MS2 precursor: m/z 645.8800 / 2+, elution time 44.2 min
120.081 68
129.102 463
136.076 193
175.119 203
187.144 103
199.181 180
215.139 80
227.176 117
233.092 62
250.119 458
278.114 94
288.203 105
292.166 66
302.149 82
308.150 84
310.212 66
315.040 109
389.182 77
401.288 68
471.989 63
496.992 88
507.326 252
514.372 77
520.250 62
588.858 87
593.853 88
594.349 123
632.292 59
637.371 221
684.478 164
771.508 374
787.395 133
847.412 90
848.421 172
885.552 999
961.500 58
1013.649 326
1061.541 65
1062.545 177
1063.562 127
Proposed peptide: NYKNSGIIILR, probability 99%
Calculated mass: 1289.7456 Da
Error: -0.1 ppm
Intensity explained: 64%
Bond coverage: 9 of 10
Source protein: Copine-2 (CPNE2, Q96FN4)
Protein positions: 276-286
Organism: Homo sapiens
Neutral mass: 1289.745 Da
Stretches of unproven order: G6-I7
Assigned peaks:
120.081 68 unassigned
129.102 463 unassigned
136.076 193 immonium Y
175.119 203 y_1
187.144 103 unassigned
199.181 180 int. II-CO
215.139 80 unassigned
227.176 117 int. II
233.092 62 unassigned
250.119 458 a_2
278.114 94 b_2
288.203 105 y_2
292.166 66 int. YK
302.149 82 unassigned
308.150 84 unassigned
310.212 66 unassigned
315.040 109 unassigned
389.182 77 b_3-NH3
401.288 68 y_3
471.989 63 unassigned
496.992 88 unassigned
507.326 252 y_9++
514.372 77 y_4
520.250 62 b_4
588.858 87 y_10++
593.853 88 unassigned
594.349 123 unassigned
632.292 59 unassigned
637.371 221 prec-NH3++
684.478 164 y_6
771.508 374 y_7
787.395 133 unassigned
847.412 90 unassigned
848.421 172 unassigned
885.552 999 y_8
961.500 58 unassigned
1013.649 326 y_9
1061.541 65 unassigned
1062.545 177 unassigned
1063.562 127 unassigned

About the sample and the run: organism=Homo sapiens. The sample was digested using trypsin. MS2 fragmentation method: HCD.